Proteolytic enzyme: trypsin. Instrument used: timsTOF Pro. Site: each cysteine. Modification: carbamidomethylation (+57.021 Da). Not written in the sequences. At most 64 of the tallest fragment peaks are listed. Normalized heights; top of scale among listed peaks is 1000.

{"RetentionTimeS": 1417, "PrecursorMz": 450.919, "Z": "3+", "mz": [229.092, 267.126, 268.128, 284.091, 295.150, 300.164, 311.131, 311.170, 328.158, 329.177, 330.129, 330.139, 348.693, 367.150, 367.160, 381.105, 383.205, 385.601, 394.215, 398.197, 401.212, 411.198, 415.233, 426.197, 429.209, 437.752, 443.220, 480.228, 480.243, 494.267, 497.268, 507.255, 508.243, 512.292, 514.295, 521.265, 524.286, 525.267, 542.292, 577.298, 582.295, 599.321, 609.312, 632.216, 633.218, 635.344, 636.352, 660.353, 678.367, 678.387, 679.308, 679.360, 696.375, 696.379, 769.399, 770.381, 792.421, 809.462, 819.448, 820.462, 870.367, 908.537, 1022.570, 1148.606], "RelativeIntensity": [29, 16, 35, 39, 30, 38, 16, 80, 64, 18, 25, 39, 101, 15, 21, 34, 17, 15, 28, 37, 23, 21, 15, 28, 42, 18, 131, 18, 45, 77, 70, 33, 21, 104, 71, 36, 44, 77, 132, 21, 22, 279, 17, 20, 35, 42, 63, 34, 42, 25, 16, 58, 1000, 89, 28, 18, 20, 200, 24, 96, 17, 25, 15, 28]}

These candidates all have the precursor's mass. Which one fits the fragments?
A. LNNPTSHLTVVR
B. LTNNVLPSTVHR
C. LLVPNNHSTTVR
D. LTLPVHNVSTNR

LTNNVLPSTVHR, candidate B. Number of matched b and y ions: 0 for A, 11 for B, 0 for C and 0 for D.

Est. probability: 0.99
Labelled peaks: 295.150: y2-NH3, 300.164: y5^2, 311.170: b3-H2O, 328.158: NNV internal, 329.177: b3, 330.139: TNN internal, 348.693: y6^2, 394.215: y3-NH3, 426.197: b4-NH3, 429.209: TNNV internal, 443.220: b4, 512.292: y4, 514.295: a5, 524.286: b5-H2O, 525.267: b5-NH3, 542.292: b5, 582.295: y5-NH3, 599.321: y5, 678.367: y6-H2O, 679.360: y6-NH3, 696.379: y6, 792.421: y7-NH3, 809.462: y7, 908.537: y8, 1022.570: y9